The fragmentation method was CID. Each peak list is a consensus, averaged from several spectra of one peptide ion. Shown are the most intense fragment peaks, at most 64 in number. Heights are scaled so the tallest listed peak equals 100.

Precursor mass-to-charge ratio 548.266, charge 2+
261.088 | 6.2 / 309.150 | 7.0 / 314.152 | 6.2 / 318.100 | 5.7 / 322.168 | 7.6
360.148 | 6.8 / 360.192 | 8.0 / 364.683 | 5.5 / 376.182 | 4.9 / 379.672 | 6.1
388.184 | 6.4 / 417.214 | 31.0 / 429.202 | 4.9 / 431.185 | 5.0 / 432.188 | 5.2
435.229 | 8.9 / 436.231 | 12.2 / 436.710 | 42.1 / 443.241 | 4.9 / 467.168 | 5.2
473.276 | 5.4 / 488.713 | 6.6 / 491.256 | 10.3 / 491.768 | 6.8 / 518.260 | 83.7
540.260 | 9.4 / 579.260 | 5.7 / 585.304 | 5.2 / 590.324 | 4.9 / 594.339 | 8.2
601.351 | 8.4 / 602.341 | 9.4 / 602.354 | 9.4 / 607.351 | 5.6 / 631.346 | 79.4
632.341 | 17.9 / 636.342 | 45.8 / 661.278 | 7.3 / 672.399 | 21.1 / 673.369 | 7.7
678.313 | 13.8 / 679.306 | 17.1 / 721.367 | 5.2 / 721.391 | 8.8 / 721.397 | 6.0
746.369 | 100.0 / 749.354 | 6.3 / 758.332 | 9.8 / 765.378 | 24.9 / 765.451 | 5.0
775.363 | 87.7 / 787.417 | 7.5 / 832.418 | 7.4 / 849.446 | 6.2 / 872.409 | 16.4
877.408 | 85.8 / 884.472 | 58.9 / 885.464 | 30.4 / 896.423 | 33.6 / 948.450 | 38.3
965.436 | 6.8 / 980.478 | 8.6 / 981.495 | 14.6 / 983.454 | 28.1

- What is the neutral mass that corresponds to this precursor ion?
  From (m/z − 1.00728) × 2 we get 1094.517 Da.

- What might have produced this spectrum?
  FAMDLTGQGR
Estimated probability: 99%
Runners-up: -

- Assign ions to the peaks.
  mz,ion
746.369,y7
877.408,y8
518.260,y5
631.346,y6
948.450,y9
417.214,y4
632.341,y6 13C
679.306,b6
360.192,y3
360.148,int(MDL)
364.683,y7-H2O 2+
431.185,int(AMDL)

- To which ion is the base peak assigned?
  The annotation at m/z 746.369 is y7, which stands for the last 7 residues (DLTGQGR), charge 1+.